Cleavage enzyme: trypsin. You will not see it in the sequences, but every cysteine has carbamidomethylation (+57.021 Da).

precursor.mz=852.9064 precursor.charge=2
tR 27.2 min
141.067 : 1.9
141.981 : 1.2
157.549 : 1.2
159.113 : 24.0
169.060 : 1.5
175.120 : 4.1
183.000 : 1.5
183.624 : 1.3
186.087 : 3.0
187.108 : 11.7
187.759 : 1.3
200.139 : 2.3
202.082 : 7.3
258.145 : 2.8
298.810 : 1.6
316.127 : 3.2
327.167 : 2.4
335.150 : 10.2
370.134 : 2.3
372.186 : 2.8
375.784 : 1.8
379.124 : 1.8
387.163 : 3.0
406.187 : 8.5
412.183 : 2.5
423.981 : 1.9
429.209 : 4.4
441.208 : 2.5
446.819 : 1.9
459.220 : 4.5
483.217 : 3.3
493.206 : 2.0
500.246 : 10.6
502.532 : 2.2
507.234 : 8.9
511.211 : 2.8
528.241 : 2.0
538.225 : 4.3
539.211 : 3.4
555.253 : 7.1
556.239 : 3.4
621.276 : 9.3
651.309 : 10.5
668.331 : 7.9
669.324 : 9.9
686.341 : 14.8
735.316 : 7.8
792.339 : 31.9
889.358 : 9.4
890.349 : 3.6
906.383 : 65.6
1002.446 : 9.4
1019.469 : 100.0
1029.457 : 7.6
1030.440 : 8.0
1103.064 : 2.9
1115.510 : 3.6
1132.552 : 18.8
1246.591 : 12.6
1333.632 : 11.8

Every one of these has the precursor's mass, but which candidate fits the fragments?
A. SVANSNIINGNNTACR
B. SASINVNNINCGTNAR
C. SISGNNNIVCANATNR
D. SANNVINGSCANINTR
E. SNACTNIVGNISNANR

(A)

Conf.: almost certain, 99%
Ion assignments:
mz,ion
1019.469,y9
906.383,y8
792.339,y7
159.113,a2
1132.552,y10
686.341,b7
1246.591,y11
1333.632,y12
187.108,b2
335.150,y2
669.324,b7-NH3
889.358,y8-NH3
1002.446,y9-NH3
621.276,y5
507.234,y4
406.187,y3
668.331,b7-H2O
735.316,y6
202.082,int NS
555.253,b6-H2O
459.220,b5
429.209,int NSNI
175.120,y1
556.239,b6-NH3
316.127,int NSN
387.163,int ANSN
186.087,int AN
372.186,b4
258.145,b3
441.208,b5-H2O